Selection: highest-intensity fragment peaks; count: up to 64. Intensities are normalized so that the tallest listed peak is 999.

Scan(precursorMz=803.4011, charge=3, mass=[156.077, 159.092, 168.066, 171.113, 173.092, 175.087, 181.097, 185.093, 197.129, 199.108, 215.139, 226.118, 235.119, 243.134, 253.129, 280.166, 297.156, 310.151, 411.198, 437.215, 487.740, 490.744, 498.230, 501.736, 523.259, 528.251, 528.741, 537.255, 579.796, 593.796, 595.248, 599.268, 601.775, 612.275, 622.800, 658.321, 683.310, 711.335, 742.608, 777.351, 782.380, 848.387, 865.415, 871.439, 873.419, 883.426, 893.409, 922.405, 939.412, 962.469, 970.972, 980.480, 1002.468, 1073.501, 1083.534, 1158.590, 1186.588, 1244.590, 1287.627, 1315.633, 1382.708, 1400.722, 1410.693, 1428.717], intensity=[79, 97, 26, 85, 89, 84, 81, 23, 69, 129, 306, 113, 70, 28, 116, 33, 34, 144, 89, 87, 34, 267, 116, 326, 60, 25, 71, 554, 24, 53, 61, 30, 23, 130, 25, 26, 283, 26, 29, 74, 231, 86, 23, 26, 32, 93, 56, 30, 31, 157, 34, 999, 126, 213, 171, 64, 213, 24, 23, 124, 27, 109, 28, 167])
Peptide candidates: {"EIPQAERYQEALPTVANSTGPH": 0.99}
Formula: C104H162N30O36; Monoisotopic mass: 2407.1768 Da; Matched intensity: 61%; Neutral mass: 2407.181 Da
Fragment assignments: 156.077 y1, 171.113 int(VA), 181.097 int(PT-H2O), 199.108 int(PT), 215.139 a2, 226.118 int(PQ), 235.119 y2-H2O, 243.134 b2, 253.129 y2, 297.156 int(PQA), 310.151 y3, 411.198 y4, 490.744 y10++, 498.230 y5, 595.248 y6-NH3, 612.275 y6, 622.800 b10++, 658.321 b11++, 683.310 y7, 782.380 y8, 865.415 y9-H2O, 883.426 y9, 962.469 y10-H2O, 970.972 y18++, 980.480 y10, 1083.534 y20++, 1244.590 b10, 1287.627 a11, 1315.633 b11, 1400.722 a12, 1410.693 b12-H2O, 1428.717 b12

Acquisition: The workflow contained no protease digestion step. Instrument for these spectra: Q Exactive.